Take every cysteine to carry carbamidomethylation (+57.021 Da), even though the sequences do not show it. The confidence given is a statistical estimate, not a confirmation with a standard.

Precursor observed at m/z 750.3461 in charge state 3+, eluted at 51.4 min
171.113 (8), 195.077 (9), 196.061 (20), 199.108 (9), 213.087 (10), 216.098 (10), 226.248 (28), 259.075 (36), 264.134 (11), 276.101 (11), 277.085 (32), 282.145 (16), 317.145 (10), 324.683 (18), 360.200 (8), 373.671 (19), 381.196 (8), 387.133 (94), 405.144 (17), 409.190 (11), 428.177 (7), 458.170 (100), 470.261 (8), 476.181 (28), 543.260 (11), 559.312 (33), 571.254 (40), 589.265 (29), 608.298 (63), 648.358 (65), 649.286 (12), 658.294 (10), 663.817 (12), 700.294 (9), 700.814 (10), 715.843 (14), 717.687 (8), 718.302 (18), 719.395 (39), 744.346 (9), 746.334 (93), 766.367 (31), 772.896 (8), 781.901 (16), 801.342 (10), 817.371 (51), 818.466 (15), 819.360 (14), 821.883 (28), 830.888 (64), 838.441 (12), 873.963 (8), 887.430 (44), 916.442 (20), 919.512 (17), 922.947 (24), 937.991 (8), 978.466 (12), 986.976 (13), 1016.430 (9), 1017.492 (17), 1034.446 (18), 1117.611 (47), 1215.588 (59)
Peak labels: int. VA 171.113 | int. PT 199.108 | b2-CH4SO 213.087 | int. SQ 216.098 | b2-H2O 259.075 | int. M(ox)Q 276.101 | b2 277.085 | int. TSQ 317.145 | y6-H3PO4++ 324.683 | y7-H3PO4++ 360.200 | y6++ 373.671 | y3-H3PO4 381.196 | b3-H2O 387.133 | b3 405.144 | y7++ 409.190 | b4-H2O 458.170 | int. PTTVA 470.261 | b4 476.181 | y11-H3PO4++ 559.312 | b5-H2O 571.254 | b5 589.265 | y11++ 608.298 | y6-H3PO4 648.358 | y5 649.286 | y12-NH3++ 663.817 | b6-H2O 700.294 | y13++ 715.843 | precursor-H3PO4+++ 717.687 | b6 718.302 | y7-H3PO4 719.395 | precursor-H2O+++ 744.346 | y6 746.334 | y14++ 766.367 | y15-H3PO4++ 781.901 | b7-H2O 801.342 | y7 817.371 | y8-H3PO4 818.466 | b7 819.360 | y15-H2O++ 821.883 | y15++ 830.888 | y16-H3PO4++ 838.441 | y17-H3PO4++ 873.963 | y16++ 887.430 | y8 916.442 | y9-H3PO4 919.512 | y17++ 922.947 | y18-H3PO4++ 937.991 | y18-NH3++ 978.466 | y18++ 986.976 | b9-H2O 1016.430 | y9 1017.492 | b9 1034.446 | y11-H3PO4 1117.611 | y11 1215.588
Top candidate: EM(ox)QAIETSQPTTVAPAVHS(ph)R 0.99
PTMs: oxidation on M2 and phosphorylation on S19
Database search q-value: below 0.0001
Residues whose order the peaks leave open: E1-M2, S8-Q9, P10-T11, A16-R20

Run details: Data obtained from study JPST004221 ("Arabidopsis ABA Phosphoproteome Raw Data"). Biological source: Arabidopsis thaliana. Sample conditions: strain: Col-0; genotype: wild type; material: root; treatment: abscisic acid (ABA); dose: 50 µM; time: 0 min; extract: phosphopeptide enrichment (HAMMOC). Digestion of the proteins employed trypsin. Run on Q Exactive, fragmented with HCD.